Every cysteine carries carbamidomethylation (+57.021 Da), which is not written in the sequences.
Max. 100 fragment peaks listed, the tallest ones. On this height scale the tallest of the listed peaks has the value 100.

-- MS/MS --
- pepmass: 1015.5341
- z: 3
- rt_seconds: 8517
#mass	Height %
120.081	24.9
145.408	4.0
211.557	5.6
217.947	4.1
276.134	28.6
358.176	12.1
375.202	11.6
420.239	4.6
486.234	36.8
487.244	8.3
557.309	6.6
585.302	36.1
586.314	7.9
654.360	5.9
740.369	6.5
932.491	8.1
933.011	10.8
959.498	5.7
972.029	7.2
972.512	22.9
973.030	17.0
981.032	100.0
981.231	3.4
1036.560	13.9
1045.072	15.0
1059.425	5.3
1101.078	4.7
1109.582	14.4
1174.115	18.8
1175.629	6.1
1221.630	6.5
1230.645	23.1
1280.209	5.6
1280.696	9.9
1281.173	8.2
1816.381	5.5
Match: [-17.0265]-QVFQVLEEQPPGTLVGTIQTRPGFTYR
Reliability: 0.90
Competing matches: none
PTMs: cyclisation to pyroglutamate on the N-terminus | Formula: C139H214N36O41 | Bonds covered: 7 of 26 | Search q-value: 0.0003 | Protein: Protocadherin Fat 4 (FAT4, Q6V0I7) | Taxon: Homo sapiens | Order not shown by the fragments: Q1-F3, E8-Q9, P10-R21, P22-R27
Fragment matches: 740.369 = y(6) | 981.032 = y(18)^2 | 1109.582 = y(20)^2 +EQ | 1174.115 = y(21)^2 +E | 1230.645 = y(22)^2 +L | 358.176 = b(3) +[-17.0265]-QVF | 486.234 = b(4) +Q | 585.302 = b(5) +V | 1221.630 = y(10)-NH3 | 972.029 = y(18)-H2O^2 | 972.512 = y(18)-NH3^2 | 1101.078 = y(20)-NH3^2 | 557.309 = a(5) | 276.134 = int. FQ | 375.202 = int. VFQ | 120.081 = F immonium

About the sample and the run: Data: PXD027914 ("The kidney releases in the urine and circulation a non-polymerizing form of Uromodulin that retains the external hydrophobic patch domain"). Material from Homo sapiens was analysed. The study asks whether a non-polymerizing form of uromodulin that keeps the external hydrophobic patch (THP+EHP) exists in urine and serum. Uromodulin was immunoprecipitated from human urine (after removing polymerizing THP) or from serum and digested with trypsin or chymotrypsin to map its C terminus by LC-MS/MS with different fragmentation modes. Conditions of this sample: material: urine; method: Orbitrap Exploris 480, FAIMS 3 compensation voltages, 180 min gradient. The enzyme used for digestion was trypsin. Tandem mass spectra were obtained by HCD.